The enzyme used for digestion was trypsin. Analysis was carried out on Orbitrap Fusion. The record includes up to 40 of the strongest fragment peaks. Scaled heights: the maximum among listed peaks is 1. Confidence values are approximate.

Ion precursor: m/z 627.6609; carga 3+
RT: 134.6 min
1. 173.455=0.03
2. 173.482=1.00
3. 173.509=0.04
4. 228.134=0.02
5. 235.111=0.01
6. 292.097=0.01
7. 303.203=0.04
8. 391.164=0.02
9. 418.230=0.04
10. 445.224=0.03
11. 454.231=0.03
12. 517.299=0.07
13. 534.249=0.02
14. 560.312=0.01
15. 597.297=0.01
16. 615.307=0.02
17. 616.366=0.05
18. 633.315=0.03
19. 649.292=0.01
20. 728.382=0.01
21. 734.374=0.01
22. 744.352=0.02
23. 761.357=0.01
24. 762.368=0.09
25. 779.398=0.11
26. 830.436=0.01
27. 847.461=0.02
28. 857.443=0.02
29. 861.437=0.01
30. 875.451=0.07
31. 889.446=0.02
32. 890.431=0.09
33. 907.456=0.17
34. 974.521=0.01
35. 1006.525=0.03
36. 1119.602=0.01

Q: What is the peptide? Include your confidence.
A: LGFSEVELVQM(+31.99)VVDGVK, probability 90%

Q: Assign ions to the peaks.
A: {"internal-VQ": 228.134, "internal-QM(+31.99)": 292.097, "y_3": 303.203, "internal-VQM(+31.99)": 391.164, "y_4": 418.230, "y_8-H2O 2+": 445.224, "y_8 2+": 454.231, "y_5": 517.299, "y_10 2+": 560.312, "y_6": 616.366, "a_7": 734.374, "b_7-H2O": 744.352, "b_7": 762.368, "y_7": 779.398, "a_8": 847.461, "b_8-H2O": 857.443, "b_8": 875.451, "y_8-H2O": 889.446, "y_8-NH3": 890.431, "y_8": 907.456, "b_9": 974.521, "y_9": 1006.525, "y_10": 1119.602}

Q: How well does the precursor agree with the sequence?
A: m/z calculated: 627.6606. Resulting error: +0.4 ppm.

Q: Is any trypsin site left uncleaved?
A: No.

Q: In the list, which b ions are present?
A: b7, b8 and b9.

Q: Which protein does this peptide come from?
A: Creatine kinase B-type (CKB, Q29594), residues 342 to 358.